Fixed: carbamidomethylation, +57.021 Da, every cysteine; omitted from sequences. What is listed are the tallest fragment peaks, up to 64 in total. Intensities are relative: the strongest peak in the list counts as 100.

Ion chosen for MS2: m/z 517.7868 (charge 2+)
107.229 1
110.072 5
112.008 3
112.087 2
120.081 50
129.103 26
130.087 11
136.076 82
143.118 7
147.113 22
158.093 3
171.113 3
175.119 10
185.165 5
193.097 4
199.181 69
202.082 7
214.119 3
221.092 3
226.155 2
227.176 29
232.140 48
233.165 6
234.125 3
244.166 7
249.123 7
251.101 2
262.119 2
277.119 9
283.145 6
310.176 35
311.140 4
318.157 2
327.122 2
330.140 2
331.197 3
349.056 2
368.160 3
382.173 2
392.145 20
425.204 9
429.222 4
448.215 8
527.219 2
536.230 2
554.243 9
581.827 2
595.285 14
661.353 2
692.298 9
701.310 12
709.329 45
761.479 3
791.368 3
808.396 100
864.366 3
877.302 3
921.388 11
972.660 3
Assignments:
m/z 175.12: y_1 +R
m/z 232.14: y_2 +G
m/z 448.22: y_4 +TD
m/z 595.29: y_5 +F
m/z 709.33: y_6 +N
m/z 808.40: y_7 +V
m/z 227.18: b_2 +II
m/z 158.09: y_1-NH3
m/z 330.14: y_3-NH3
m/z 692.30: y_6-NH3
m/z 791.37: y_7-NH3
m/z 199.18: a_2
m/z 214.12: internal-VN
m/z 234.13: internal-NF-CO
m/z 249.12: internal-FT
m/z 262.12: internal-NF
m/z 112.09: imm R-NH3
m/z 120.08: imm F
Suggested sequence: IIVNFTDGR (99%)
PTMs: none
Formula: C46H75N13O14
Theoretical neutral mass: 1033.5556 Da
Error: +3.3 ppm
Intensity explained: 54%
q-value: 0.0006
Order not shown by the fragments: T6-D7

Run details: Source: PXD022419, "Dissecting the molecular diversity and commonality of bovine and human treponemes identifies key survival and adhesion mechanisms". The sample: organism: Treponema pedis; material: cell pellet. Enzyme used for proteolysis: trypsin. Mass spectrometer used: Q Exactive.